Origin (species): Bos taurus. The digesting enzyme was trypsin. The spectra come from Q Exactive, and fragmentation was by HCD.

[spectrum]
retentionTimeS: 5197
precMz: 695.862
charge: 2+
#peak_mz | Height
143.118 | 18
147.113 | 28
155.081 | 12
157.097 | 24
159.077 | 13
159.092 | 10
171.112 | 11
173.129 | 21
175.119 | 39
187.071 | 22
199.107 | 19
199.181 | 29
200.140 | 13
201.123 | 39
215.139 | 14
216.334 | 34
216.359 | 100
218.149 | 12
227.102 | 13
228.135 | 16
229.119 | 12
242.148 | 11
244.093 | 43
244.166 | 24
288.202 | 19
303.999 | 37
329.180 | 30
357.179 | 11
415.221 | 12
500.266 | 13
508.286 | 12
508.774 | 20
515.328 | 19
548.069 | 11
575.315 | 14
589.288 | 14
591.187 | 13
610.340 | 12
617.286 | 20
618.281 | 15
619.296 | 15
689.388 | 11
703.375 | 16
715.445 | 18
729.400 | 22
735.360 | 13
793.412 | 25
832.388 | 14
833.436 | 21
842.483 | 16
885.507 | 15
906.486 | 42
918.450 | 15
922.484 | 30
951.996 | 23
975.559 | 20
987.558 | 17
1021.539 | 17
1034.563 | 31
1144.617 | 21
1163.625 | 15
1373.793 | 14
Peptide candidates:
#1 GEGLQLM(+15.99)NLMLR [65%]
#2 GEGLQLMNLM(+15.99)LR [35%]
Protein's organism: Bos taurus
Peaks accounted for (top candidate):
y1+: 175.119
y2+: 288.202
y6+: 793.412
y7+: 906.486
y8+: 1034.563
b2+: 187.071
b3+: 244.093
b4+: 357.179
a2+: 159.077
a4+: 329.180